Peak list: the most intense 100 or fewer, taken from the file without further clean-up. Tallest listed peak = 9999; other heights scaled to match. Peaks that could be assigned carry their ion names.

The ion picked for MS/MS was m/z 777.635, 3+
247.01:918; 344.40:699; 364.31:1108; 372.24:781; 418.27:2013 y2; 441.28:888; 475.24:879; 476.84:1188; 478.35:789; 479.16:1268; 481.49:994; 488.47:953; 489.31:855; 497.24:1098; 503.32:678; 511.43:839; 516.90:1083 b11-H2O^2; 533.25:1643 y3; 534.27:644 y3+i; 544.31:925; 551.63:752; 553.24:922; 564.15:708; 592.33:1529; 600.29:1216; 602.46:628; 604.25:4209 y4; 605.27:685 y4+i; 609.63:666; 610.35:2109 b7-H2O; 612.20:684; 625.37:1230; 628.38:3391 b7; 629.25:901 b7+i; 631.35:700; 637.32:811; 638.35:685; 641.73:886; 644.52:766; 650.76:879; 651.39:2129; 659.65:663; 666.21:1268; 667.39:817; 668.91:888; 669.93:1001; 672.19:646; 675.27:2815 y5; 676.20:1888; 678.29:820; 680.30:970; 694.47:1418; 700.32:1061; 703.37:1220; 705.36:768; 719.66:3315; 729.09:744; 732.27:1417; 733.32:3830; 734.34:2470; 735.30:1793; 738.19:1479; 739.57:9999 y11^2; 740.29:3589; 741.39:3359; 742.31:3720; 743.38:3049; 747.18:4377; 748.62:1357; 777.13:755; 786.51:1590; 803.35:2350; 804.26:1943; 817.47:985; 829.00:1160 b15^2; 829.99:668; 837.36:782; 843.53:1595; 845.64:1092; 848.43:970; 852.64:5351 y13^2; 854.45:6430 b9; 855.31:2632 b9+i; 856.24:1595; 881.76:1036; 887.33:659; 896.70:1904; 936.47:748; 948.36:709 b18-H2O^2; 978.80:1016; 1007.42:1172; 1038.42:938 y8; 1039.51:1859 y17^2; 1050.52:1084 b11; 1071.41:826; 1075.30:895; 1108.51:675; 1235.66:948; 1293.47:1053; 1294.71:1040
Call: GPVSGTEPEPVY(+79.97)SM(+15.99)EAADY(+79.97)R - 80%; alternatively GPVSGTEPEPVYS(+79.97)M(+15.99)EAADY(+79.97)R - 15%
Too few site-determining ions to place the modification firmly.
Taxon: Homo sapiens | Observed mass: 2329.883 Da

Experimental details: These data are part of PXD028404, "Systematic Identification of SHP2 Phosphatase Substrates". Material from Homo sapiens was analysed. Sample conditions: strain: HEK293 SHP2 knockout; material: cells; genotype: SHP2 C459S/D425A substrate-trapping mutant. The peptides come from proteins digested with trypsin. MS instrument: LTQ Orbitrap Velos | fragmentation: CID. Low-resolution MS/MS; allow 0.5 m/z on fragment masses.